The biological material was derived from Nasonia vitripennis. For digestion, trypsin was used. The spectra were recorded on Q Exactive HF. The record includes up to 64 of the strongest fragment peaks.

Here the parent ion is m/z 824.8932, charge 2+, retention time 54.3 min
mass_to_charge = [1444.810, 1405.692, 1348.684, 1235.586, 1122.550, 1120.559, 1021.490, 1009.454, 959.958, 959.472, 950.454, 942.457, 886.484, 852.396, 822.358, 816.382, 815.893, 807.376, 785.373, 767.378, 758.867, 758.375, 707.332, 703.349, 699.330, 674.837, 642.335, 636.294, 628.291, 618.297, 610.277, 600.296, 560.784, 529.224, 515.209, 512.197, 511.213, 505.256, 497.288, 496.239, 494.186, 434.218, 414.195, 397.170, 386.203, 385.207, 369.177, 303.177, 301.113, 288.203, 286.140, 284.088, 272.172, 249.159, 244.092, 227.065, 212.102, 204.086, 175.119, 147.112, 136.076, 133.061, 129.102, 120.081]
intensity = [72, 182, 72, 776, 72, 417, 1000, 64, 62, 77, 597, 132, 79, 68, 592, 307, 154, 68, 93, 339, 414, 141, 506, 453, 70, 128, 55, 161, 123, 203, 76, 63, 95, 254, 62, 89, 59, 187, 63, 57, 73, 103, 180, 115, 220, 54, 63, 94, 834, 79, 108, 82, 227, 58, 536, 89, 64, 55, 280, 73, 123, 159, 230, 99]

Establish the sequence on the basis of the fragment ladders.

The precursor sits at m/z 824.8932 with charge 2+, so the neutral mass is 1647.772 Da.

y series, read from the C-terminus, starting from water plus a proton (19.018):
y1 175.119: +156.101 = R
y2 303.177: +128.058 = Q
y3 434.218: +131.041 = M
y4 505.256: +71.038 = A
y5 636.294: +131.038 = M
y6 707.332: +71.038 = A
y7 822.358: +115.026 = D
y8 950.454: +128.096 = K
y9 1021.490: +71.036 = A
y10 1120.559: +99.069 = V
y11 1235.586: +115.027 = D
y13 1405.692: +170.106 = a gap (could be A + V, or G + L/I, in either order)
What remains between the final y ion and the whole peptide (MH+)? 243.09 = a gap (could be D + Q, or E + N, or G + W, in either order)

b series, reading in from the N-terminus, initial value a proton (1.007):
b2 244.092: +243.085 = a gap (could be D + Q, or E + N, or G + W, in either order)
b3 301.113: +57.021 = G
b4 414.195: +113.082 = L/I
b5 529.224: +115.029 = D
b6 628.291: +99.067 = V
b7 699.330: +71.039 = A
b9 942.457: +243.127 = a gap (could be D + K, or R + S, in either order)

Putting the steps together: <gap 243.085>GLDVAKDAMAMQR. This is not a full sequence. L stands for leucine or isoleucine, which have the same mass.

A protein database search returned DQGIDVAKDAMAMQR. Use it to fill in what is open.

The gap of 243.085 is DQ, calculated 243.086.
The whole peptide comes to 1647.771 Da, against 1647.772 measured.

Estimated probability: 0.99
Fragment assignments:
y1	175.119
b2-NH3	227.065
b2	244.092
b3-NH3	284.088
internal GID	286.140
b3	301.113
y2	303.177
internal GIDV	385.207
a4	386.203
b4-NH3	397.170
b4	414.195
y3	434.218
y4	505.256
b5-H2O	511.213
b5-NH3	512.197
b5	529.224
y10^2+	560.784
a6	600.296
b6-H2O	610.277
y11^2+	618.297
b6	628.291
y5	636.294
y12^2+	674.837
b7	699.330
y13^2+	703.349
y6	707.332
y14-H2O^2+	758.375
y14-NH3^2+	758.867
y14^2+	767.378
precursor-H2O^2+	815.893
precursor-NH3^2+	816.382
y7	822.358
b9	942.457
y8	950.454
y9	1021.490
y10	1120.559
y11	1235.586
y13	1405.692